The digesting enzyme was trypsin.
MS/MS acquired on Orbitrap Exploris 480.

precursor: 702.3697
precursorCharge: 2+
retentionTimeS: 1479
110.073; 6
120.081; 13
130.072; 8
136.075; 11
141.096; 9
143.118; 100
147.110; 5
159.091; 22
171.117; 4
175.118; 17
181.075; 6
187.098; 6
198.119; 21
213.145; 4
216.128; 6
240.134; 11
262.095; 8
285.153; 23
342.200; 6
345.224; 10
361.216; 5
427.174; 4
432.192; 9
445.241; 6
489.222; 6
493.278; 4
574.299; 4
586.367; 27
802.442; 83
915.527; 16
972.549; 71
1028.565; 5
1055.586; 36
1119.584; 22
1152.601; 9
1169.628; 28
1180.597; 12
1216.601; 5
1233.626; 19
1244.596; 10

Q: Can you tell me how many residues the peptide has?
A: It contains 12 residues.

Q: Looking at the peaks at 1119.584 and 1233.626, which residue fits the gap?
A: Subtraction gives 114.042, which matches the residue mass of asparagine (N) (114.043).

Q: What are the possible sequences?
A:
  (+57.02)-LNM(+15.99)GITDLQGLR (0.85)

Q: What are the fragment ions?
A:
a1	143.12
y1	175.12
b2	285.15
y6-H2O++	342.20
y3	345.22
b3	432.19
y5	586.37
y7	802.44
y8	915.53
y9	972.55
y10-CH4SO	1055.59
y10	1119.58
y11-CH4SO	1169.63
y11-NH3	1216.60
y11	1233.63

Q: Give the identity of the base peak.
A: The ion observed at m/z 143.118 is a1. It represents the first residue (L), charge 1+, minus CO.